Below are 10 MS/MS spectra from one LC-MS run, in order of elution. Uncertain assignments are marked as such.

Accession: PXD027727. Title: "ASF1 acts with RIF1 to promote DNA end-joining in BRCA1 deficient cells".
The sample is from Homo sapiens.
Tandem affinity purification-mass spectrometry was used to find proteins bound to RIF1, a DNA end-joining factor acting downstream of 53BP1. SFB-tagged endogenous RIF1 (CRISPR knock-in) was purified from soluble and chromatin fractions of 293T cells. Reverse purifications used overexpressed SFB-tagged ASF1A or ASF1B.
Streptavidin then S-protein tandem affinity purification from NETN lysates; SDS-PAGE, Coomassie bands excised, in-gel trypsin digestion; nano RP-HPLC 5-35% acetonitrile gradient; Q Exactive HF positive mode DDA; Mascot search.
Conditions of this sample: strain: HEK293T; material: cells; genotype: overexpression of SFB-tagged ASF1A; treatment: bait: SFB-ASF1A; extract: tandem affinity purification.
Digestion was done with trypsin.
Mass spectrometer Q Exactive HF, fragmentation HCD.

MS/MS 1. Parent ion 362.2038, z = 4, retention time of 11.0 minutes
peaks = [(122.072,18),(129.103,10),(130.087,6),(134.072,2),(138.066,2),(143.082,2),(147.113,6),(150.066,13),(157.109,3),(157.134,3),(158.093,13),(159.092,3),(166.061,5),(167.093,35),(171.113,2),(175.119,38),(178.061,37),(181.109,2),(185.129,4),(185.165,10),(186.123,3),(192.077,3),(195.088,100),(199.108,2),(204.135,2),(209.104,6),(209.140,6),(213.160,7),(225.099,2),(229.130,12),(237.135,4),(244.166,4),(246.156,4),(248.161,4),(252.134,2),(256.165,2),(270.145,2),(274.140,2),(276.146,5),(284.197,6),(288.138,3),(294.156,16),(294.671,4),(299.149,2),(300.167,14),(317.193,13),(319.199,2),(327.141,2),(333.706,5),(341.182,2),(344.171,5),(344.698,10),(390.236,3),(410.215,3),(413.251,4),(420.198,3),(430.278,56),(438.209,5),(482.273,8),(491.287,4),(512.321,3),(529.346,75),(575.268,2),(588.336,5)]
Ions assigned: [(147.113, "y1"), (248.161, "y2"), (319.199, "y3"), (390.236, "y4"), (491.287, "y5"), (588.336, "y6"), (294.671, "y6^2+"), (213.160, "b2"), (284.197, "b3"), (129.103, "y1-18"), (130.087, "y1-17"), (185.165, "a2")]
Best hit: VIAHGKDHPTAATK
How sure: 90%
Backbone bonds with an ion: 8 of 13; Protein: Pyruvate carboxylase, mitochondrial (PC, P11498); Taxon: Homo sapiens
Looks chimeric with: GHVIAAR/2 at m/z 362.22, with y1 175.119, b2 195.088, y2 246.156, b3 294.156, y3 317.193, y4 430.278, y5 529.346

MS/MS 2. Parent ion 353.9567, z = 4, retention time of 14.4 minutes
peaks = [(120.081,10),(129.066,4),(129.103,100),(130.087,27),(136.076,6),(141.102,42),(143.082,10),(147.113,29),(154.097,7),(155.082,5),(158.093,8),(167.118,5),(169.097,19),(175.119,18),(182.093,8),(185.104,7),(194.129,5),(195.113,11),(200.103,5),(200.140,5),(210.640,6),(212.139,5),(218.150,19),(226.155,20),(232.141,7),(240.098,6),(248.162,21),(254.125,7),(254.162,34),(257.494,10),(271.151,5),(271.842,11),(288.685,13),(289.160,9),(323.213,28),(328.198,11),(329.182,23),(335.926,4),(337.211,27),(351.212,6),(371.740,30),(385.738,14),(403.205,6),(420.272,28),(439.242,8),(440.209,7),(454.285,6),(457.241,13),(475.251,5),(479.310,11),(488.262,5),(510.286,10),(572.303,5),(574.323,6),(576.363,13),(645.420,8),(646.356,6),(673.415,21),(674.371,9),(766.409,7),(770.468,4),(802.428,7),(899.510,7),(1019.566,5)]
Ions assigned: [(147.113, "y1"), (218.150, "y2"), (475.251, "y4"), (572.303, "y5"), (766.409, "y7"), (1019.566, "y9"), (510.286, "y9^2+"), (169.097, "b2"), (129.103, "y1-18"), (130.087, "y1-17"), (200.140, "y2-18"), (328.198, "y3-18"), (329.182, "y3-17"), (457.241, "y4-18"), (141.102, "a2"), (351.212, "internal PRP"), (479.310, "internal PKPR"), (576.363, "internal PPKPR"), (673.415, "internal PPKPRP")]
Best hit: APPKPRPPPEQAK
How sure: 99%
Backbone bonds with an ion: 7 of 12; Protein: Probable helicase with zinc finger domain (HELZ, P42694); Taxon: Homo sapiens

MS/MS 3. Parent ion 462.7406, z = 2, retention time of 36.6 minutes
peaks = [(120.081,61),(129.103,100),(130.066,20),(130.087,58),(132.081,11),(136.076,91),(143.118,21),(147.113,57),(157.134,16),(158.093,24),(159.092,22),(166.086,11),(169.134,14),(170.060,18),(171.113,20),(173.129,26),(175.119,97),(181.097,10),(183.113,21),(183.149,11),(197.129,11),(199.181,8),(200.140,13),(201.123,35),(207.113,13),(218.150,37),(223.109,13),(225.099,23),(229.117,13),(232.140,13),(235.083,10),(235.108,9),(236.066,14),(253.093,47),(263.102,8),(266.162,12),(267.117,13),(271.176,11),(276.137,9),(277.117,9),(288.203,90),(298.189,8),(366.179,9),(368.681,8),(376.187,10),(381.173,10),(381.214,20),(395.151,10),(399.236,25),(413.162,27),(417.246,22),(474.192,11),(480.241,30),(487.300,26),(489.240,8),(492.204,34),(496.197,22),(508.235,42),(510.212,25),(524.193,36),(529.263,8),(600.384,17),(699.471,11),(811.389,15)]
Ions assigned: [(175.119, "y1"), (288.203, "y2"), (158.093, "y1-17"), (271.176, "y2-17")]
Best hit: KVM[Oxidation]DM[Oxidation]IR
How sure: 45%
Close rivals: other (prob. 55%)

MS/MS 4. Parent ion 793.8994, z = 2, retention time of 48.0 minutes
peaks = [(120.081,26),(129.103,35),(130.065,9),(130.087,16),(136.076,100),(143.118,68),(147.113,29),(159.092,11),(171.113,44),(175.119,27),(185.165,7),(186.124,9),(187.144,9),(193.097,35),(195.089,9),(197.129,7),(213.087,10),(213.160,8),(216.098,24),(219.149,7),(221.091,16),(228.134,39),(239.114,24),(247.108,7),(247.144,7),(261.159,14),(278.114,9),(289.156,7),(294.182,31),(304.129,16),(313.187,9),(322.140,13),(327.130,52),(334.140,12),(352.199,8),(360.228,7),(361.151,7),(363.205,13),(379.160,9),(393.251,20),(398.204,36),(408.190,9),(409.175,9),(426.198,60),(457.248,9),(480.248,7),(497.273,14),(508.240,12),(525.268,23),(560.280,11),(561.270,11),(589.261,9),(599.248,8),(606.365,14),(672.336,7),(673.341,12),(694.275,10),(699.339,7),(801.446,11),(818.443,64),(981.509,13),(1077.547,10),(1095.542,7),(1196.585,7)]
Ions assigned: [(175.119, "y1"), (673.341, "y6"), (1077.547, "y9"), (136.076, "immonium Y"), (159.092, "immonium W")]
Best hit: QLHMQLYPGWSAR
How sure: 60%
Close rivals: other (prob. 40%)

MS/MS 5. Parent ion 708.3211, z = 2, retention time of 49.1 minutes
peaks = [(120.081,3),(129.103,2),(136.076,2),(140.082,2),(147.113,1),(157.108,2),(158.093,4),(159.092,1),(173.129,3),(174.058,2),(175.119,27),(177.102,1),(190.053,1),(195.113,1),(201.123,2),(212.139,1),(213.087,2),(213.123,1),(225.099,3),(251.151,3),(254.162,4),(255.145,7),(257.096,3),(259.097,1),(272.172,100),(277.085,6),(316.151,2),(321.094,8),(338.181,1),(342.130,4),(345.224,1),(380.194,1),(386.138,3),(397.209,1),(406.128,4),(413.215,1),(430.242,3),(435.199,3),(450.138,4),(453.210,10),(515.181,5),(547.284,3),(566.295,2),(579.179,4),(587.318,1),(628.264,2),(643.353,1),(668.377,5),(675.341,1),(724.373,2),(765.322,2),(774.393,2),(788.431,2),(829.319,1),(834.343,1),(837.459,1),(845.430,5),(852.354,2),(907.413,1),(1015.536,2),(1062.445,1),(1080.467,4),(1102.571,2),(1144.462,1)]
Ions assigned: [(175.119, "y1"), (272.172, "y2"), (587.318, "y5"), (724.373, "y6"), (837.459, "y7"), (190.053, "b1"), (321.094, "b2"), (450.138, "b3"), (579.179, "b4"), (829.319, "b6"), (1144.462, "b9"), (157.108, "y1-18"), (158.093, "y1-17"), (254.162, "y2-18"), (255.145, "y2-17"), (257.096, "b2-64"), (386.138, "b3-64"), (515.181, "b4-64"), (628.264, "b5-64"), (765.322, "b6-64"), (852.354, "b7-64"), (1080.467, "b9-64"), (173.129, "internal SL-28"), (201.123, "internal SL"), (213.087, "internal DP"), (225.099, "internal HS"), (251.151, "internal LH"), (316.151, "internal SLD"), (338.181, "internal LHS"), (380.194, "internal ELH"), (453.210, "internal HSLD")]
Best hit: [Acetyl]-M[Oxidation]MEELHSLDPR
How sure: 60%
Close rivals: [Acetyl]-MM[Oxidation]EELHSLDPR (prob. 35%)
Protein: Serine/threonine-protein kinase tousled-like 2 (TLK2, Q86UE8); Taxon: Homo sapiens

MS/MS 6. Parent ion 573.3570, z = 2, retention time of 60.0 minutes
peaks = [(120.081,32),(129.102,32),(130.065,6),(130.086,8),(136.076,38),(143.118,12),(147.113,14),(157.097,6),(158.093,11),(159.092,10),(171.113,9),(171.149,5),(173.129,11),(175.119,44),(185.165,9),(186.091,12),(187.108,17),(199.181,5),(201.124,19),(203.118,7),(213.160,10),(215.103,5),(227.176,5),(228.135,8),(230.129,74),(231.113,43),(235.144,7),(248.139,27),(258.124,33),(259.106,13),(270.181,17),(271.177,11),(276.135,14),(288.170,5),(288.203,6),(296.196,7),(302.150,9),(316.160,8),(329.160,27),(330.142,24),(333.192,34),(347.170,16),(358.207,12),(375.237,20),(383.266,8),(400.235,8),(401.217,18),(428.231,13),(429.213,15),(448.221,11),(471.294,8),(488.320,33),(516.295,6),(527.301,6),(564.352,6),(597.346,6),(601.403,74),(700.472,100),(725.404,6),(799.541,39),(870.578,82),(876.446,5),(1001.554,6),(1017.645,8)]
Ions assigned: [(175.119, "y1"), (288.203, "y2"), (375.237, "y3"), (488.320, "y4"), (601.403, "y5"), (700.472, "y6"), (799.541, "y7"), (870.578, "y8"), (1017.645, "y9"), (276.135, "b2"), (347.170, "b3"), (158.093, "y1-17"), (271.177, "y2-17"), (358.207, "y3-17"), (471.294, "y4-17"), (258.124, "b2-18"), (259.106, "b2-17"), (329.160, "b3-18"), (330.142, "b3-17"), (428.231, "b4-18"), (429.213, "b4-17"), (527.301, "b5-18"), (248.139, "a2"), (564.352, "parent-18^2+"), (143.118, "internal AV-28"), (171.113, "internal AV"), (173.129, "internal LS-28"), (185.165, "internal VL-28"), (199.181, "internal LL-28"), (201.124, "internal LS"), (213.160, "internal VL"), (227.176, "internal LL"), (270.181, "internal AVV"), (383.266, "internal AVVL"), (120.081, "immonium F")]
Best hit: QFAVVLLSLR
How sure: 99%
Backbone bonds with an ion: 9 of 9; Protein: Codanin-1 (CDAN1, Q8IWY9); Taxon: Homo sapiens

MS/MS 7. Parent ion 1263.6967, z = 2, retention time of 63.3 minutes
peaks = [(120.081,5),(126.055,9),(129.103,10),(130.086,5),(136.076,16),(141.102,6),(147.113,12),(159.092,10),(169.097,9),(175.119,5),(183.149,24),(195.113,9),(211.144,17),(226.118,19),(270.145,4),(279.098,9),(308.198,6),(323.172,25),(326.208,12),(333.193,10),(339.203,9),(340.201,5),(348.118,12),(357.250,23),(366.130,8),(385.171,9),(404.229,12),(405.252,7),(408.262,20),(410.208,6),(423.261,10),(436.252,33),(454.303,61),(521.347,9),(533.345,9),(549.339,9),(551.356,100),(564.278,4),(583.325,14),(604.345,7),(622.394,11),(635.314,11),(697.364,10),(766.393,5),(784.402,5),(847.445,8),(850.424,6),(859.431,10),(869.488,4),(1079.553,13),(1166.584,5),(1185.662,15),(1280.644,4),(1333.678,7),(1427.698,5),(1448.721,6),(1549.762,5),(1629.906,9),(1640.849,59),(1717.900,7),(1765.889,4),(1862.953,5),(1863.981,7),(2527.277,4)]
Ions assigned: [(147.113, "y1"), (357.250, "y3"), (454.303, "y4"), (551.356, "y5"), (622.394, "y6"), (1185.662, "y11"), (1629.906, "y15"), (211.144, "b2"), (308.198, "b3"), (436.252, "b4"), (549.339, "b5"), (129.103, "y1-18"), (130.086, "y1-17"), (183.149, "a2"), (408.262, "a4"), (521.347, "a5"), (141.102, "internal AP-28"), (169.097, "internal AP"), (195.113, "internal PP"), (226.118, "internal PQ"), (323.172, "internal PPQ"), (339.203, "internal PQI"), (405.252, "internal PPPL"), (564.278, "internal PSEHL"), (583.325, "internal PPQIF"), (635.314, "internal PSEHLA"), (697.364, "internal PPQIFN"), (120.081, "immonium F")]
Best hit: LPPQIFNSPFSLPSEHLAPPPLK
How sure: 99%
Backbone bonds with an ion: 11 of 22; Protein: Probable helicase with zinc finger domain (HELZ, P42694); Taxon: Homo sapiens

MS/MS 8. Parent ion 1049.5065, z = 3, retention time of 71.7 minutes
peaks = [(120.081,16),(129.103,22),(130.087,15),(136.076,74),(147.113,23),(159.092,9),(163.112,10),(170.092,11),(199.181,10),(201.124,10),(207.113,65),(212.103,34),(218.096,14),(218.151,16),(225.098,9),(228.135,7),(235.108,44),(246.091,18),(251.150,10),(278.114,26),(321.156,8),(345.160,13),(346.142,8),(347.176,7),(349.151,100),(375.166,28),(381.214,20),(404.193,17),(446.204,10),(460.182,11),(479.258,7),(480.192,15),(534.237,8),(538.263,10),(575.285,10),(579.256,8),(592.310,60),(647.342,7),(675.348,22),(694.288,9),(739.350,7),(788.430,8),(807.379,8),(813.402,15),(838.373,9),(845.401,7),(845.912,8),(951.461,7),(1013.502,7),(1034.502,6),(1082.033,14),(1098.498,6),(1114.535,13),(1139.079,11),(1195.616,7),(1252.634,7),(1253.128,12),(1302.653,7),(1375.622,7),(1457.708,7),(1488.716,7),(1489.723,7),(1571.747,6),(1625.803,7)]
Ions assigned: [(147.113, "y1"), (218.151, "y2"), (381.214, "y3"), (592.310, "y5"), (739.350, "y6"), (845.401, "y13^2+"), (235.108, "b2"), (349.151, "b3"), (480.192, "b4"), (579.256, "b5"), (694.288, "b6"), (807.379, "b7"), (1457.708, "b13"), (129.103, "y1-18"), (130.087, "y1-17"), (201.124, "y2-17"), (575.285, "y5-17"), (675.348, "y6-64"), (788.430, "y7-64"), (1625.803, "y13-64"), (813.402, "y13-64^2+"), (207.113, "a2"), (321.156, "a3"), (212.103, "internal PN"), (218.096, "internal NM-28"), (225.098, "internal HS"), (246.091, "internal NM"), (251.150, "internal IH"), (278.114, "internal YN"), (345.160, "internal NMV"), (346.142, "internal MVD"), (375.166, "internal PNY"), (446.204, "internal PNYA"), (479.258, "internal DIIH"), (120.081, "immonium F"), (136.076, "immonium Y")]
Best hit: AYNMVDIIHSVVDEREFFEIM[Oxidation]PNYAK
How sure: 90%
Backbone bonds with an ion: 12 of 25; Protein: Propionyl-CoA carboxylase beta chain, mitochondrial (PCCB, P05166); Taxon: Homo sapiens

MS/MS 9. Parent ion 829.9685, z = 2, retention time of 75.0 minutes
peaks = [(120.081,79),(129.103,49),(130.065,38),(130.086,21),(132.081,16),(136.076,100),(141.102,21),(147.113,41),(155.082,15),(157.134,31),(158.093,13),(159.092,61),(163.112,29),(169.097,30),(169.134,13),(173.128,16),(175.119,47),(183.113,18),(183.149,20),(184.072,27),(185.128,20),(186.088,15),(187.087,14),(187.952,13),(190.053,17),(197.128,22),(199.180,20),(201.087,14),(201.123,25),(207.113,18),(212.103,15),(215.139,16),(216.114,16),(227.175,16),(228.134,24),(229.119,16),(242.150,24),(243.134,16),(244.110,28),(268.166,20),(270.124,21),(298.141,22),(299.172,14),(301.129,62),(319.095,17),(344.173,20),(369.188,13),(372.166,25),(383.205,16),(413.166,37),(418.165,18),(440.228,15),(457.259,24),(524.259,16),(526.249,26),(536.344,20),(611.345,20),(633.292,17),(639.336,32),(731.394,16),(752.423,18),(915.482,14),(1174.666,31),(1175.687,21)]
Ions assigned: [(147.113, "y1"), (536.344, "y4"), (1174.666, "y10"), (244.110, "b2"), (301.129, "b3"), (372.166, "b4"), (129.103, "y1-18"), (130.086, "y1-17"), (216.114, "a2"), (344.173, "a4"), (242.150, "internal GAL"), (298.141, "internal PAE"), (413.166, "internal PAED"), (526.249, "internal PAEDL"), (639.336, "internal PAEDLL"), (136.076, "immonium Y"), (159.092, "immonium W")]
Best hit: GWGALPAEDLLLYLK
How sure: 90%
Backbone bonds with an ion: 6 of 14; Protein: Centrobin (CNTROB, Q8N137); Taxon: Homo sapiens

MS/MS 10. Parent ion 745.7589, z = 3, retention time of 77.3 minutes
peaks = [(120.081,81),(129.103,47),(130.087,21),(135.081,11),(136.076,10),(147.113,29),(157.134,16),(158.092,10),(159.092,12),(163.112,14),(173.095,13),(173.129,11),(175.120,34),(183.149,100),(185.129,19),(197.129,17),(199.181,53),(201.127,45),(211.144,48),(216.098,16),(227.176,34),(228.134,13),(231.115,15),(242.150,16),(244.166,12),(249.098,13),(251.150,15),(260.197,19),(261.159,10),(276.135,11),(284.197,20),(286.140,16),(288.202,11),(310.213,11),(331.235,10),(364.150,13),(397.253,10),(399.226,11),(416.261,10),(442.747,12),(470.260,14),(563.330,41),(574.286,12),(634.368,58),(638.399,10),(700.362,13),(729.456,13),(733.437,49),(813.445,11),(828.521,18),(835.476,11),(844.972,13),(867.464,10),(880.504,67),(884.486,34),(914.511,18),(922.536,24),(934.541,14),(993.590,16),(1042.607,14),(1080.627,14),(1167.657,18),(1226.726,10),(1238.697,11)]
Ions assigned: [(175.120, "y1"), (288.202, "y2"), (416.261, "y3"), (563.330, "y4"), (634.368, "y5"), (733.437, "y6"), (880.504, "y7"), (993.590, "y8"), (1080.627, "y9"), (1167.657, "y10"), (1238.697, "y11"), (173.095, "b3^2+"), (700.362, "b6"), (813.445, "b7"), (884.486, "b8"), (442.747, "b8^2+"), (158.092, "y1-17"), (867.464, "b8-17"), (120.081, "immonium F")]
Best hit: SEKNQLLAIASSLFVAFQLR
How sure: 99%
Backbone bonds with an ion: 15 of 19; Protein: Propionyl-CoA carboxylase alpha chain, mitochondrial (PCCA, P05165); Taxon: Homo sapiens